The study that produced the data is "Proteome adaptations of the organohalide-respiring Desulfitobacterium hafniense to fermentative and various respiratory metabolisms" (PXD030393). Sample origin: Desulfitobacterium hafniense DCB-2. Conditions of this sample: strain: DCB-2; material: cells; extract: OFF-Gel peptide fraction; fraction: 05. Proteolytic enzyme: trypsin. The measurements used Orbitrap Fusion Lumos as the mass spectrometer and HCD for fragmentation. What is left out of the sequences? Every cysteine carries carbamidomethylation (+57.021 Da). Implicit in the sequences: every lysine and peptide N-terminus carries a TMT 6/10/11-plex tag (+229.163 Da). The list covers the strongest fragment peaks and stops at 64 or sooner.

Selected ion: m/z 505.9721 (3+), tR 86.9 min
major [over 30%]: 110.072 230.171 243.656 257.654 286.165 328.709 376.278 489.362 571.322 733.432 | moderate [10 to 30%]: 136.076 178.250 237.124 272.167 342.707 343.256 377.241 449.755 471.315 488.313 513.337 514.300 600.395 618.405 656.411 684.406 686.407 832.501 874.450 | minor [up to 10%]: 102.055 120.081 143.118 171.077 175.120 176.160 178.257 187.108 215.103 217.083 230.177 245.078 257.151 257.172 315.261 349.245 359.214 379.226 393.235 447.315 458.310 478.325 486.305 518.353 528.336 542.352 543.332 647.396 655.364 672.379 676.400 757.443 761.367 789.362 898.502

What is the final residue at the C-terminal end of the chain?
Lysine (K).

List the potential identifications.
  FHGIVDELK (confidence 99%)

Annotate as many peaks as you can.
immonium E = 102.055, immonium H = 110.072, immonium F = 120.081, int. VD-CO = 187.108, int. VD = 215.103, int. DE-CO = 217.083, tag ion = 230.171, int. DE = 245.078, b2 2+ = 257.654, b3 2+ = 286.165, b4 2+ = 342.707, a1 = 349.245, y1 = 376.278, b1 = 377.241, b6 2+ = 449.755, a2 = 486.305, y2 = 489.362, b2 = 514.300, a3 = 543.332, b3 = 571.322, y3-H2O = 600.395, y3 = 618.405, a4 = 656.411, b4 = 684.406, y4 = 733.432, y5 = 832.501, b6 = 898.502

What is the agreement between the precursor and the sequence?
Theory gives m/z 505.9694; the error is then +5.4 ppm.

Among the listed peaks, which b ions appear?
b1, b2, b3, b4 and b6.

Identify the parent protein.
4-hydroxy-3-methylbut-2-enyl diphosphate reductase (ispH, B8G2Q3), residues 166 to 174.